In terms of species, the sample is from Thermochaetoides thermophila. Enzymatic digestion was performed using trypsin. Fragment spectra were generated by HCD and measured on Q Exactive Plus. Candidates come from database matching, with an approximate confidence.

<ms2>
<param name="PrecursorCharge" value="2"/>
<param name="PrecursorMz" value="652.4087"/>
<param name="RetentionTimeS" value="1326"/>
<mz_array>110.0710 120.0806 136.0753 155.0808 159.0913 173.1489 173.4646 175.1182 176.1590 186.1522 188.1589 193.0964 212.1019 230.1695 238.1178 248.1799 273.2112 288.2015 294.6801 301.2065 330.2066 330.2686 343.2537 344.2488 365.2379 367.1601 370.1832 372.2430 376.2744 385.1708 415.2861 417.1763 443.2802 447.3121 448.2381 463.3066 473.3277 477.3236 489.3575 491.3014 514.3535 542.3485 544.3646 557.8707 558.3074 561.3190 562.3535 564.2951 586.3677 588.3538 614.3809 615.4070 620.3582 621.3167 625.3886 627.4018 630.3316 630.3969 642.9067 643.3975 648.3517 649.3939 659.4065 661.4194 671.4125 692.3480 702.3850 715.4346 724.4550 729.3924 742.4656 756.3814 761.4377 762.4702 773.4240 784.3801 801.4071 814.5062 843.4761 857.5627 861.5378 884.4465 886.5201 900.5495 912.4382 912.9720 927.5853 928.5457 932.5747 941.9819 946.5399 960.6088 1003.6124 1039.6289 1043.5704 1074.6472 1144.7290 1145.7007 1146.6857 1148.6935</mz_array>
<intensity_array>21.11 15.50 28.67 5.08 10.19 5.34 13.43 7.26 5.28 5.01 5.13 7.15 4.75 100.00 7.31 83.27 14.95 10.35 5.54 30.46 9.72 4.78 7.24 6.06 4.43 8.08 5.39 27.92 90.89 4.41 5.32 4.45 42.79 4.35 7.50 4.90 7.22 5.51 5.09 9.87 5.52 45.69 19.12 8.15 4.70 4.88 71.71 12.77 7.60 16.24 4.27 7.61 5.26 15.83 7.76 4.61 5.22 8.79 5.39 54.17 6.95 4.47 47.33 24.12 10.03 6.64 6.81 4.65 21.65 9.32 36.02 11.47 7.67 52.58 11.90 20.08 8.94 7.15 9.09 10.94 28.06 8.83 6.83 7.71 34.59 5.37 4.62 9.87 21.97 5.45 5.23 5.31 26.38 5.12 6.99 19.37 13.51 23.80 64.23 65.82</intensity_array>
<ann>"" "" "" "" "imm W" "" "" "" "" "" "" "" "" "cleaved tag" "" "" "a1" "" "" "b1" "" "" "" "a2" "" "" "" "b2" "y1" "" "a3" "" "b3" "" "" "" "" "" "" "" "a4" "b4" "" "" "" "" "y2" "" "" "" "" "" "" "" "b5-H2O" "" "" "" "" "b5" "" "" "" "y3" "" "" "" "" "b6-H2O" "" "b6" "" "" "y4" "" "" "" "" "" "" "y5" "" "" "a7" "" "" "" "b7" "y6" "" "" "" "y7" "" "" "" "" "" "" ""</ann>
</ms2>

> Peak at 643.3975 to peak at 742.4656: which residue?
That is a gap of 99.0681, so it matches valine (V) (residue mass 99.0684).

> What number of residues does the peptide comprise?
Residues: 8.

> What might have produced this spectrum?
- [TMT6plex]-AAAVTVWK[TMT6plex] (confidence 0.99)

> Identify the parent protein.
Ribosomal protein L19 (CTHT_0047080, G0S9T3, Chaetomium thermophilum), residues 1880 to 1887.